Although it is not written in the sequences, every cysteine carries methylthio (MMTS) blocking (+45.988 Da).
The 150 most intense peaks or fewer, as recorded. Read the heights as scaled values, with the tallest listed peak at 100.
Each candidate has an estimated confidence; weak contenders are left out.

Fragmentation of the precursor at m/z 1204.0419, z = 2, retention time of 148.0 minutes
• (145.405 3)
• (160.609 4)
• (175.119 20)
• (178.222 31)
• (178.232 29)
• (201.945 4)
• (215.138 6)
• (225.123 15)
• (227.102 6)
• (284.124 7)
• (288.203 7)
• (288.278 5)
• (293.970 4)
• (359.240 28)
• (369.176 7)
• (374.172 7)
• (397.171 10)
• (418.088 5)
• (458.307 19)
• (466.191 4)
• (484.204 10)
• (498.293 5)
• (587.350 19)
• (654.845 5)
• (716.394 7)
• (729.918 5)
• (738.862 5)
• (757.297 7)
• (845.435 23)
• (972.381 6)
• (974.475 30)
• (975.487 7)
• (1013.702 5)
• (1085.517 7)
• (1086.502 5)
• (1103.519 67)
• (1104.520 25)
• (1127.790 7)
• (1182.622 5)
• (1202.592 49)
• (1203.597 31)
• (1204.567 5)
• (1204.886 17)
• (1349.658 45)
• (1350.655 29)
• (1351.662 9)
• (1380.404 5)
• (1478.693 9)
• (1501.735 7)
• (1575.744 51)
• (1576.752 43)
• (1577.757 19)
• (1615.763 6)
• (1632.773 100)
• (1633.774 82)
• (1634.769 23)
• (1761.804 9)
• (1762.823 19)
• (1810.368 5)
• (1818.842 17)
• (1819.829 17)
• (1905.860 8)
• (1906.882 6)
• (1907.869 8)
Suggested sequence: ELGDSSGEGPEFVEEEEEVALR, confident
PTMs: none; Calculated monoisotopic mass: 2406.0711 Da; Mass error: -0.8 ppm; Share of listed intensity explained: 71%; Cleavages seen: 16 of 21; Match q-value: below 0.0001
Fragment annotation:
  175.119 y1
  288.203 y2
  359.240 y3
  458.307 y4
  587.350 y5
  716.394 y6
  845.435 y7
  974.475 y8
  1103.519 y9
  1349.658 y11
  1478.693 y12
  1575.744 y13
  1632.773 y14
  1761.804 y15
  1818.842 y16
  1905.860 y17
  1085.517 y9-H2O
  1086.502 y9-NH3
  225.123 b2-H2O
  397.171 b4-H2O
  484.204 b5-H2O
  757.297 b8-H2O
  215.138 a2
  227.102 int. PE
  284.124 int. EGP
  374.172 int. PEF
  975.487 y8+i
  1104.520 y9+i
  1350.655 y11+i
  1351.662 y11+2i
  1576.752 y13+i
  1577.757 y13+2i
  1633.774 y14+i
  1634.769 y14+2i

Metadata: Taxon: Mus musculus. Conditions of this sample: strain: TSGFP trophoblast stem cell line; material: trophoblast stem cells; genotype: Tbl1x-3xFlag overexpression; treatment: PD0325901; dose: 3 µM; extract: anti-FLAG co-immunoprecipitation of nuclear extract, on-bead digest; method: Orbitrap Fusion Lumos. Proteins were proteolysed with trypsin. The peptide ions were fragmented by HCD.